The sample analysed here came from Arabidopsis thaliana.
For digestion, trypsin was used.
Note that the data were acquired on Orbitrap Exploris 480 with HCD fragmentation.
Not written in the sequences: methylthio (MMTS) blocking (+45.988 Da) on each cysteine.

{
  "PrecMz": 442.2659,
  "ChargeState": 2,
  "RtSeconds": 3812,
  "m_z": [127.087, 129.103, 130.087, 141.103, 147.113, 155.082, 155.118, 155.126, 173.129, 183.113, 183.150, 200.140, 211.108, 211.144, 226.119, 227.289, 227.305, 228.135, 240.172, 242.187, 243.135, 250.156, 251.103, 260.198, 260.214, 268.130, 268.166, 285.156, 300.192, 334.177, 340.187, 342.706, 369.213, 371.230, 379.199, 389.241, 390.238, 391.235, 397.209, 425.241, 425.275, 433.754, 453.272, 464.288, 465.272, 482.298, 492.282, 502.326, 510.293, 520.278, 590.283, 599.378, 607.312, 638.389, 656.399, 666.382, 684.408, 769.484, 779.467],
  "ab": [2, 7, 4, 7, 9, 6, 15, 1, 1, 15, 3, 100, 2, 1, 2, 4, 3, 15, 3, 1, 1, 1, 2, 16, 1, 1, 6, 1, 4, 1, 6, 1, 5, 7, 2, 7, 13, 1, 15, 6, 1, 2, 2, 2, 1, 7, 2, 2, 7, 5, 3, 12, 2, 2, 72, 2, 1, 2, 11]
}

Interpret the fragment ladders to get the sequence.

Converting the precursor at m/z 442.2659 (2+) to neutral mass gives 882.517 Da.

y ladder, read from the C-terminal end, beginning with water plus a proton (19.018):
y1 147.113: +128.095 = K
y2 260.198: +113.085 = L/I
y3 389.241: +129.043 = E
y4 502.326: +113.085 = L/I
y5 599.378: +97.052 = P
y6 656.399: +57.021 = G
y7 769.484: +113.085 = L/I
From the last y ion to the intact peptide (MH+): 114.04 = N

b ions: N-terminus first, starting mass one proton (1.007):
b2 228.135: +227.128 = a gap that could be A + R, or L/I + N, or Q + V
b3 285.156: +57.021 = G

NIGPLEIK, calculated mass 882.517 Da, is the peptide that was matched. The masses do not tell L from I, so that choice is not read from the ladders.

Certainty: 0.99
Explained peaks: 147.11 [y1] | 260.20 [y2] | 389.24 [y3] | 502.33 [y4] | 599.38 [y5] | 300.19 [y5 2+] | 656.40 [y6] | 769.48 [y7] | 228.14 [b2] | 285.16 [b3] | 129.10 [y1-H2O] | 130.09 [y1-NH3] | 242.19 [y2-H2O] | 371.23 [y3-H2O] | 638.39 [y6-H2O] | 211.11 [b2-NH3] | 268.13 [b3-NH3] | 607.31 [b6-NH3] | 200.14 [a2] | 433.75 [precursor-NH3 2+] | 127.09 [int. GP-CO] | 155.08 [int. GP] | 183.15 [int. PL-CO] | 211.14 [int. PL] | 243.14 [int. LE] | 268.17 [int. IGP] | 340.19 [int. PLE] | 397.21 [int. GPLE] | 453.27 [int. PLEI]